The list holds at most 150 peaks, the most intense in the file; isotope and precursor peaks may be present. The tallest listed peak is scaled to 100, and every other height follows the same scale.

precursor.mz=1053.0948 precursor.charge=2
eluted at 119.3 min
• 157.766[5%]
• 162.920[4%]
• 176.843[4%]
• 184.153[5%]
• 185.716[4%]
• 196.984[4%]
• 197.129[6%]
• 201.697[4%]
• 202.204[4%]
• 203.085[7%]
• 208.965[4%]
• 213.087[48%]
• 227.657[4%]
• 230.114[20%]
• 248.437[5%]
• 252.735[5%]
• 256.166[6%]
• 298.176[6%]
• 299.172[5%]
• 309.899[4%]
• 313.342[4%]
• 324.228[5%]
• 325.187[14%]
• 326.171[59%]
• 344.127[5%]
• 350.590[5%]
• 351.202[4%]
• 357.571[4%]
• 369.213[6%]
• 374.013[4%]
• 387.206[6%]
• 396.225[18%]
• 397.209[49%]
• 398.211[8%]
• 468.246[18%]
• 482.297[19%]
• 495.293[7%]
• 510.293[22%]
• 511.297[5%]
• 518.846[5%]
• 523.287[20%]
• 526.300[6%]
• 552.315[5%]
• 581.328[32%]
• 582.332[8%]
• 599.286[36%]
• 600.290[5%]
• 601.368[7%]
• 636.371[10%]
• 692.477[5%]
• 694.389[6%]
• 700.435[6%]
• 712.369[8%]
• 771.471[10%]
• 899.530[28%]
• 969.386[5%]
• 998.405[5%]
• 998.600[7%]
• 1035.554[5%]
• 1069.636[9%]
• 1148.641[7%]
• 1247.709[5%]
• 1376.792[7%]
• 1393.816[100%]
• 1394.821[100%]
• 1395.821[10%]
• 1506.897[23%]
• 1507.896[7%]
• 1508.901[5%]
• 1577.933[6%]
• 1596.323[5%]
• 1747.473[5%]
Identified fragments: 601.368: y5, 700.435: y6 +V, 771.471: y7 +A, 899.530: y9 +GA, 998.600: y10 +V, 1069.636: y11 +A, 1393.816: y14 +PVQ, 1506.897: y15 +L, 1577.933: y16 +A, 203.085: b2 +AM, 599.286: b6, 712.369: b7 +L, 1376.792: y14-NH3, 299.172: int. VQA, 325.187: int. PVQ, 326.171: int. PDL, 344.127: int. MPD, 396.225: int. PVQA, 397.209: int. PDLA, 495.293: int. PVQAV, 510.293: int. PDLAL, 552.315: int. PVQAVG, 398.211: int. PDLA+i, 511.297: int. PDLAL+i, 600.290: b6+i, 1394.821: y14+i, 1395.821: y14+2i, 1507.896: y15+i, 1508.901: y15+2i
Candidate: AMPDLALPVQAVGAAVQNLVK, 99%
Calculated mass: 2104.1714 Da
Error: +1.7 ppm
Share of listed intensity explained: 62%
Bonds covered: 10 of 20

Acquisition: The sample was digested using trypsin. Instrument | Q Exactive.